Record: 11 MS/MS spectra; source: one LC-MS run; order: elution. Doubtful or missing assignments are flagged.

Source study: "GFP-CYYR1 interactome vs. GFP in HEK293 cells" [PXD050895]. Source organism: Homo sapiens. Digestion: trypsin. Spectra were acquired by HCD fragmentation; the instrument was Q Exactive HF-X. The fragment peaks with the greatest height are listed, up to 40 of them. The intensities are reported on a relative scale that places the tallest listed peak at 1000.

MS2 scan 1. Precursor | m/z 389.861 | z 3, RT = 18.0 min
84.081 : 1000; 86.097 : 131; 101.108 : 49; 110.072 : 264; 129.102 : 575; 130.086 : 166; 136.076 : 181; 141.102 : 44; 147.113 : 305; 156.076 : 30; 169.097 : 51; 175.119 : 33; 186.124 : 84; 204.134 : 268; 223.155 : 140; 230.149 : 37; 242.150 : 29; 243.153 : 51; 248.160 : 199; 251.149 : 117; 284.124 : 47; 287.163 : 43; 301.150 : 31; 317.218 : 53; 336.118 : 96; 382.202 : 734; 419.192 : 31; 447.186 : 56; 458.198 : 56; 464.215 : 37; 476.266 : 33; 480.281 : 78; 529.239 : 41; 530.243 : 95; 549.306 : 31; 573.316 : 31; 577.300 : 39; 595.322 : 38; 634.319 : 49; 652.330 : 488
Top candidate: RGEDHPAVMR, 0.90
Chemical formula: C47H78N18O15S | Theoretical neutral mass: 1166.5615 Da | Matched intensity: 8% | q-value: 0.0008
Peak assignments: 110.072 [immonium H], 175.119 [y1], 287.163 [y5^2], 458.198 [b4], 476.266 [y4], 573.316 [y5]
Another precursor seems to contribute: KGDYLGK, 2+, precursor 390.72. Ions: 147.113 [y1], 186.124 [b2], 204.134 [y2], 301.150 [b3], 317.218 [y3], 464.215 [b4], 480.281 [y4], 577.300 [b5], 634.319 [b6], 652.330 [y6]

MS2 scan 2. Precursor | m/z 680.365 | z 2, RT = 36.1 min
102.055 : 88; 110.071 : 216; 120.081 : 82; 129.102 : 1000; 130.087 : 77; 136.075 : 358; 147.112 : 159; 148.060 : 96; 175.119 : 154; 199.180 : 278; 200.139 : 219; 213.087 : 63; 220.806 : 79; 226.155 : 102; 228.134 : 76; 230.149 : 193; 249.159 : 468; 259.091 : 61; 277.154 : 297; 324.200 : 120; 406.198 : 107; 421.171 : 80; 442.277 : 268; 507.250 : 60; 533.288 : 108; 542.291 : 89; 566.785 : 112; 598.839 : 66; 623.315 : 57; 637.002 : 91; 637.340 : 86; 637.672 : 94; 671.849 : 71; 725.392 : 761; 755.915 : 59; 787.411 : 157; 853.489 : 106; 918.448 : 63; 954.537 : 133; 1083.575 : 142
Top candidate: YLETKPADLGPR, 0.99
Chemical formula: C61H98N16O19 | Theoretical neutral mass: 1358.7194 Da | Matched intensity: 53% | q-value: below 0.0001
Peak assignments: 102.055 [immonium E], 136.075 [immonium Y], 175.119 [y1], 226.155 [int KP], 230.149 [int TK], 249.159 [a2], 277.154 [b2], 406.198 [b3], 442.277 [y4], 507.250 [b4], 533.288 [y10-18^2], 542.291 [y10^2], 598.839 [y11^2], 671.849 [parent-17^2], 725.392 [y7], 853.489 [y8], 918.448 [b8], 954.537 [y9], 1083.575 [y10]

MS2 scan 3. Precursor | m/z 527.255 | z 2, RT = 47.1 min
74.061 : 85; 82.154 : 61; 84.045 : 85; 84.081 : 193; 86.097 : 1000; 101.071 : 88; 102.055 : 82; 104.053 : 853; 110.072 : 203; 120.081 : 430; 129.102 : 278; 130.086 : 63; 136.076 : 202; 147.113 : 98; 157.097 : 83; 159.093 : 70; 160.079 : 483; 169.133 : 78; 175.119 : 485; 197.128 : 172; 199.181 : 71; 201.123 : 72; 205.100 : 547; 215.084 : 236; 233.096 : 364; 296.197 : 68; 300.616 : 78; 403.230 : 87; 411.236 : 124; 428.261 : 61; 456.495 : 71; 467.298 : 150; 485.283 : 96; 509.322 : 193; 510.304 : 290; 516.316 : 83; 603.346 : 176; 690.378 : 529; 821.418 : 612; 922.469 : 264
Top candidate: MTMSSLVER, 0.99
Chemical formula: C42H76N12O15S2 | Theoretical neutral mass: 1052.4995 Da | Matched intensity: 60% | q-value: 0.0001
Peak assignments: 74.061 [immonium T], 84.045 [immonium E-18], 86.097 [immonium L/I], 102.055 [immonium E], 104.053 [immonium M], 175.119 [y1], 201.123 [int SL], 205.100 [a2], 215.084 [b2-18], 233.096 [b2], 403.230 [y3], 516.316 [y4], 603.346 [y5], 690.378 [y6], 821.418 [y7], 922.469 [y8]

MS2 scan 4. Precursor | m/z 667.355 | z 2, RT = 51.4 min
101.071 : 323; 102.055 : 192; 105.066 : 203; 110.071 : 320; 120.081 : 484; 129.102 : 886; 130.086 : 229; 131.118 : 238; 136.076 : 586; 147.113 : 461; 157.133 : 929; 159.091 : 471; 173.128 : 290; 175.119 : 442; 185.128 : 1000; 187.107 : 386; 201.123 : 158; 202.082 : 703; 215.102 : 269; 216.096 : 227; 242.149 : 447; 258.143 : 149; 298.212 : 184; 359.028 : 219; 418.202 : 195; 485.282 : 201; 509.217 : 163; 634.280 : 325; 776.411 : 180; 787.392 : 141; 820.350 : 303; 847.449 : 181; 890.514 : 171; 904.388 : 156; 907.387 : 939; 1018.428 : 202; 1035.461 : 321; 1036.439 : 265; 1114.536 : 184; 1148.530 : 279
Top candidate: SNLEMEIEKLK, 0.90
Chemical formula: C57H100N14O20S | Theoretical neutral mass: 1332.6959 Da | Matched intensity: 19% | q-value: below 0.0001
Peak assignments: 102.055 [immonium E], 129.102 [y1-18], 130.086 [y1-17], 147.113 [y1], 202.082 [b2], 890.514 [y7]

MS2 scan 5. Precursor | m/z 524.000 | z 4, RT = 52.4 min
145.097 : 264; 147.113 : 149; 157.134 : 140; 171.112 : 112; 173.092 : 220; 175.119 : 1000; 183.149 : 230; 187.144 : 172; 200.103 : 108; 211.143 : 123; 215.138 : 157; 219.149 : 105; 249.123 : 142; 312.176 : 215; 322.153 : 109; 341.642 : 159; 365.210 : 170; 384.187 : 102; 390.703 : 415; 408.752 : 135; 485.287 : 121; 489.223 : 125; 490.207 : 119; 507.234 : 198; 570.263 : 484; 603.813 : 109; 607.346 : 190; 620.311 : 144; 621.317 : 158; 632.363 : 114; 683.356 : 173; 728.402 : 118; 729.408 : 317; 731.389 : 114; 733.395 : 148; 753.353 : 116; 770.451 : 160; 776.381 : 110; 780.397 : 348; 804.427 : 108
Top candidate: ATLECHPLTMTDPIEEHR, 0.90
Chemical formula: C88H141N25O30S2 | Theoretical neutral mass: 2091.9718 Da | Matched intensity: 49% | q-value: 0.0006
Peak assignments: 145.097 [a2], 173.092 [b2], 175.119 [y1], 183.149 [int PL-28], 187.144 [int TL-28], 211.143 [int PL], 215.138 [int TL], 312.176 [y2], 390.703 [y6^2], 570.263 [y4], 753.353 [b14-18^2], 780.397 [y6]

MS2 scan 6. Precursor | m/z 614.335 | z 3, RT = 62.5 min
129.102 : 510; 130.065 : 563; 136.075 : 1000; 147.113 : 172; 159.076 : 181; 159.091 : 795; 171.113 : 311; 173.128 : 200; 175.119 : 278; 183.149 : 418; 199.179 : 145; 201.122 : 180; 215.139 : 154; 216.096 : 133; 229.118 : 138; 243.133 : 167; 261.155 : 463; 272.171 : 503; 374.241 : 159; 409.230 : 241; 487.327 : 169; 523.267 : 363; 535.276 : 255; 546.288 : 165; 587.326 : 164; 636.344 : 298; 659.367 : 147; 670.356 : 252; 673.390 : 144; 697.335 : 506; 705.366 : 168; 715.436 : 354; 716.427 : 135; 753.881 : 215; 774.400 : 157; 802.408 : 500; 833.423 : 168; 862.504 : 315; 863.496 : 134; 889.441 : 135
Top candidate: TQHGVLSQQFVELINK, 0.99
Chemical formula: C82H133N23O25 | Theoretical neutral mass: 1839.9843 Da | Matched intensity: 27% | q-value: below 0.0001
Peak assignments: 129.102 [y1-18], 147.113 [y1], 261.155 [y2], 374.241 [y3], 487.327 [y4], 523.267 [b5], 636.344 [b6], 705.366 [b7-18], 715.436 [y6], 833.423 [b8-18], 862.504 [y7]

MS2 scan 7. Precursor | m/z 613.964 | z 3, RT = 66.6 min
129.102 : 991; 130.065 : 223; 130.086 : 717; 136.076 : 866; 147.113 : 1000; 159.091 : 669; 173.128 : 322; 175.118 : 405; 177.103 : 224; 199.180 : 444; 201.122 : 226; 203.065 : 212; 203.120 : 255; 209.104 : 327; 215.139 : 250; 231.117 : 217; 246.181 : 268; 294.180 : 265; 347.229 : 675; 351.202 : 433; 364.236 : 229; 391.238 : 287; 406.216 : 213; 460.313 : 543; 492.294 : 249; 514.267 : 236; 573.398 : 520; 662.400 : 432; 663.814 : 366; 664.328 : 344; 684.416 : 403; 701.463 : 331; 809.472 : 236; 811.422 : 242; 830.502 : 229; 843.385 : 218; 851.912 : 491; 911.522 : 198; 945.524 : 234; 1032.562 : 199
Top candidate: HADRIAFWDDVYGFK, 0.99
Chemical formula: C87H118N22O23 | Theoretical neutral mass: 1838.8740 Da | Matched intensity: 46% | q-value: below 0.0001
Peak assignments: 129.102 [y1-18], 130.086 [y1-17], 136.076 [immonium Y], 147.113 [y1], 159.091 [immonium W], 209.104 [b2], 294.180 [y2], 351.202 [y3], 406.216 [b7^2], 514.267 [y4], 663.814 [b11^2], 811.422 [b7], 843.385 [y7], 851.912 [y14^2]
Another precursor seems to contribute: LLHQLGFSDEQILTVK, 3+, precursor 614.34. Ions: 246.181 [y2], 347.229 [y3], 364.236 [b3], 460.313 [y4], 492.294 [b4], 573.398 [y5], 662.400 [b6], 809.472 [b7], 830.502 [y7], 945.524 [y8], 1032.562 [y9]

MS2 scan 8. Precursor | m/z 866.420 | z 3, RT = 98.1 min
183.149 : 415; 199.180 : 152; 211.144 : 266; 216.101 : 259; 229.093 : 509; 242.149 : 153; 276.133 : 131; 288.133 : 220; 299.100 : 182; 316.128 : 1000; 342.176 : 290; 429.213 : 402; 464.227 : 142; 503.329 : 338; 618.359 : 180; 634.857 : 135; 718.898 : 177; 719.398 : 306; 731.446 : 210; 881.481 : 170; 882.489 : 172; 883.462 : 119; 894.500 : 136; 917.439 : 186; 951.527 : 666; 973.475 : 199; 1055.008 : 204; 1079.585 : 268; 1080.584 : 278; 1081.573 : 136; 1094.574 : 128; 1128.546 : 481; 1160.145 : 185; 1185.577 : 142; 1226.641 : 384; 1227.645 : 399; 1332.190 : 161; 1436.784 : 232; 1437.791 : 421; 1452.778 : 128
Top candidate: NNIFYILLRDWGQNEAADAMSR, 0.60 / anything else, 0.40
Peak assignments: 229.093 [b2], 342.176 [b3], 464.227 [y4], 973.475 [y17^2], 1055.008 [y18^2], 1128.546 [y19^2]
Another precursor seems to contribute: WELLQQMNVGTRPINLEPIFQGYIDSLKR, 4+, precursor 865.46. Ions: 316.128 [b2], 429.213 [b3], 503.329 [y4], 618.359 [y5], 894.500 [y7], 951.527 [y8], 1079.585 [y9], 1436.784 [y12]

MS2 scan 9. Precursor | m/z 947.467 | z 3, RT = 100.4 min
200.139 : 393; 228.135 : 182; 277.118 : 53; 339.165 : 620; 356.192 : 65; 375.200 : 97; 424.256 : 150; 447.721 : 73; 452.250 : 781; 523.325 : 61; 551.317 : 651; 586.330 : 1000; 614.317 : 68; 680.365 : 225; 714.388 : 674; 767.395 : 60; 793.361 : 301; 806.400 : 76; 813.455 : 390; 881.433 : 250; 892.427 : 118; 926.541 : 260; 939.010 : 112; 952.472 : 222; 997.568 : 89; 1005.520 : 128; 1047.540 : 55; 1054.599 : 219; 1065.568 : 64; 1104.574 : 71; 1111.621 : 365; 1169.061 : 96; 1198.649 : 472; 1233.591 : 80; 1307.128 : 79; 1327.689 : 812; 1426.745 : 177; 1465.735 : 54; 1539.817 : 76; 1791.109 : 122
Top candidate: NLFEDQNTLTSICEKVIVPNMEFR, 0.90
Chemical formula: C124H198N32O40S2 | Theoretical neutral mass: 2839.3885 Da | Matched intensity: 16% | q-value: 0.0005
Peak assignments: 200.139 [a2], 228.135 [b2], 375.200 [b3], 793.361 [y6], 892.427 [y7], 1005.520 [y8], 1047.540 [y18^2], 1104.574 [y9], 1169.061 [y20^2], 1233.591 [y21^2], 1307.128 [y22^2]

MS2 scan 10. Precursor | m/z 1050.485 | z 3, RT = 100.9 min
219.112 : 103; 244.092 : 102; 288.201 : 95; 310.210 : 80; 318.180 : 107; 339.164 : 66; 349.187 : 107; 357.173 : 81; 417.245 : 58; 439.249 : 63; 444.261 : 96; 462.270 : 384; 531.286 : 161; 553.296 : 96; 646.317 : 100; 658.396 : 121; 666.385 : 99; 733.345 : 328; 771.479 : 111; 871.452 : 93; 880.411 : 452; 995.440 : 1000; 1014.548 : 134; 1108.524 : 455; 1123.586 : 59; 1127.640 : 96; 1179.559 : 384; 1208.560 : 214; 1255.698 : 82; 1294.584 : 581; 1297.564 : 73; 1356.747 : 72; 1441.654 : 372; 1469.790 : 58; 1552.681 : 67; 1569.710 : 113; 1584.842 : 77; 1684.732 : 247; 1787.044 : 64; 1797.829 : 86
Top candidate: FAVVMADPPWDIHMELPYGTLTDDEMR, 0.60 / anything else, 0.40
Peak assignments: 219.112 [b2], 318.180 [b3], 417.245 [b4], 1208.560 [y20^2], 1297.564 [y11]

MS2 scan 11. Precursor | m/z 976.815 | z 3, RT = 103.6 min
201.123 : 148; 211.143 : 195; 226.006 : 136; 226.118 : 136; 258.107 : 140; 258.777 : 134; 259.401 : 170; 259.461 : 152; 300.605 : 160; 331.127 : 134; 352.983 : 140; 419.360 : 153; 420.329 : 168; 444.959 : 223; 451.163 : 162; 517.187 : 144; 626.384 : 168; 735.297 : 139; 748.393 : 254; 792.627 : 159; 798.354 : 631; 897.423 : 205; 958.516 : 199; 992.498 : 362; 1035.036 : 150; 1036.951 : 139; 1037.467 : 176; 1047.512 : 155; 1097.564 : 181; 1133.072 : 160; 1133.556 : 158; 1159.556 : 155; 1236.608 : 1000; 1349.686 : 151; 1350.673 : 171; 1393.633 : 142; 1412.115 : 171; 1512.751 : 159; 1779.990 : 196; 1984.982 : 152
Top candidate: DSGGEAFAPIPFGGIYLPLEVPASQCHR, 0.90
Chemical formula: C133H198N34O39S | Theoretical neutral mass: 2927.4276 Da | Matched intensity: 41% | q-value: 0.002
Peak assignments: 258.107 [int GEA], 517.187 [b6], 735.297 [b8], 798.354 [y7], 897.423 [y8], 992.498 [y18^2], 1097.564 [y20^2], 1133.072 [y21^2], 1236.608 [y11], 1349.686 [y12], 1512.751 [y13]